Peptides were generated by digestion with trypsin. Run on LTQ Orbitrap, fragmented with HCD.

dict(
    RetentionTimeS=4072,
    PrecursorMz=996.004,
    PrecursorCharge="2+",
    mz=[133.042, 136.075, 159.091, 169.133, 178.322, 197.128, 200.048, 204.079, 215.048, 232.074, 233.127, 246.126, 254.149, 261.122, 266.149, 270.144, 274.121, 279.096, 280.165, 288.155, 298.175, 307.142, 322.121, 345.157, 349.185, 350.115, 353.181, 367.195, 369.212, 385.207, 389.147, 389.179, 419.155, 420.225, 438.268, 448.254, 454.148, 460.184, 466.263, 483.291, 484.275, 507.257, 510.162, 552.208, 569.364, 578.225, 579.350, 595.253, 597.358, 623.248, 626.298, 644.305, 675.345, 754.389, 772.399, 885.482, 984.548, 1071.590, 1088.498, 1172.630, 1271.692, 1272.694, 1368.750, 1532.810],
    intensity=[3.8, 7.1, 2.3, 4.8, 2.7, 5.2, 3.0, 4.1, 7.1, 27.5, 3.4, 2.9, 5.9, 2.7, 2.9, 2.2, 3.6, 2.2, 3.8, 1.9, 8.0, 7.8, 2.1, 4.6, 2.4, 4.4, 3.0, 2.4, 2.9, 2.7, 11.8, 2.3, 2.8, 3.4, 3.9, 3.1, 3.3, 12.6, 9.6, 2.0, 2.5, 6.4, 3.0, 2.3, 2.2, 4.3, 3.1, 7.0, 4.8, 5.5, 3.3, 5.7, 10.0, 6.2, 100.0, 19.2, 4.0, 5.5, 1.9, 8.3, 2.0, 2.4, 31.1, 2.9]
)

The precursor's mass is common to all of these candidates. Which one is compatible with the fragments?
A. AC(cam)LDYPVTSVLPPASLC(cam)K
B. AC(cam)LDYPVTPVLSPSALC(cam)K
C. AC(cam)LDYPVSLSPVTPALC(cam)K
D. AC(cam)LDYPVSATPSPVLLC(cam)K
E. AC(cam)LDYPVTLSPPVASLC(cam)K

Final answer: A, AC(cam)LDYPVTSVLPPASLC(cam)K. Looking at matched b and y ions, we get 15 for A, 11 for B, 10 for C, 9 for D and 11 for E.

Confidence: 99%
Marked peaks:
* 133.04 = C(cam) immonium
* 136.08 = Y immonium
* 169.13 = int(PV-CO)
* 197.13 = int(PV)
* 204.08 = a2
* 232.07 = b2
* 233.13 = int(YP-CO)
* 246.13 = int(C(cam)L-CO)
* 261.12 = int(YP)
* 266.15 = int(PPA)
* 270.14 = int(VTS-H2O)
* 274.12 = int(C(cam)L)
* 279.10 = int(DY)
* 280.17 = int(PVT-H2O)
* 288.16 = int(VTS)
* 298.18 = int(PVT)
* 307.14 = y2
* 345.16 = b3
* 353.18 = int(PPAS)
* 369.21 = int(PASL)
* 385.21 = int(PVTS)
* 389.15 = int(C(cam)LD)
* 420.23 = y3
* 460.18 = b4
* 466.26 = int(PPASL)
* 484.28 = int(PVTSV)
* 507.26 = y4
* 552.21 = int(C(cam)LDY)
* 595.25 = a5
* 597.36 = int(PVTSVL)
* 623.25 = b5
* 626.30 = int(PPASLC(cam))
* 675.35 = y6
* 754.39 = y7-H2O
* 772.40 = y7
* 885.48 = y8
* 984.55 = y9
* 1071.59 = y10
* 1088.50 = b10-H2O
* 1172.63 = y11
* 1271.69 = y12
* 1272.69 = y12 M+1
* 1368.75 = y13